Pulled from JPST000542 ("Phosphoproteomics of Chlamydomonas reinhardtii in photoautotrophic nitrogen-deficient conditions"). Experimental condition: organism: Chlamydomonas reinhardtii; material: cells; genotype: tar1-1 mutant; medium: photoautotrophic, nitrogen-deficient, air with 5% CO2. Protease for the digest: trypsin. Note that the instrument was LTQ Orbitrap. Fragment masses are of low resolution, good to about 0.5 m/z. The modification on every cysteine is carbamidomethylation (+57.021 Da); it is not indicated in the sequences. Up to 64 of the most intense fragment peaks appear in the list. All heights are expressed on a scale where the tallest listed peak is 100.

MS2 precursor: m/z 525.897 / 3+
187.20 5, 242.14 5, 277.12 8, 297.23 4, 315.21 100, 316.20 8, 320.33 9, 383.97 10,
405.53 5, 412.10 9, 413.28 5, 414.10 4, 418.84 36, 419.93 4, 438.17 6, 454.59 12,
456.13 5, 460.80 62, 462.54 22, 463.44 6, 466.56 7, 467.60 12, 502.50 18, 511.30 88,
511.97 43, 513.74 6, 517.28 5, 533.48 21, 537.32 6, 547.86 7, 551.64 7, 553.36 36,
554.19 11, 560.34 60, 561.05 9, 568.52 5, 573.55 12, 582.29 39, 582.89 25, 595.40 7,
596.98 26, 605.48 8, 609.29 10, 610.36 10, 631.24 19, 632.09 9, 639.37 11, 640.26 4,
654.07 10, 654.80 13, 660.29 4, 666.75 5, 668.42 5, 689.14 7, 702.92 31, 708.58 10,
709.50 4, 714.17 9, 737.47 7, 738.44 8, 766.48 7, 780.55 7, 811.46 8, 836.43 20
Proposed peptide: TS[Phospho]DGLVRVS[Phospho]ADPAK 0.65 or T[Phospho]SDGLVRVS[Phospho]ADPAK 0.35
Too few site-determining ions to place the modification firmly.
Fragment assignments, taking the likeliest candidate: y3-H2O (297.23), y3 (315.21), b3 (383.97), b8²⁺ (454.59), b5-H3PO4 (456.13), y8²⁺ (462.54), y9²⁺ (511.97), y11-H3PO4²⁺ (547.86), y10²⁺ (568.52), b10²⁺ (573.55), b11-H3PO4²⁺ (582.29), y11²⁺ (596.98), y12-H3PO4²⁺ (605.48), b11²⁺ or b12-H3PO4²⁺ (631.24), y12²⁺ (654.80), y6 (668.42)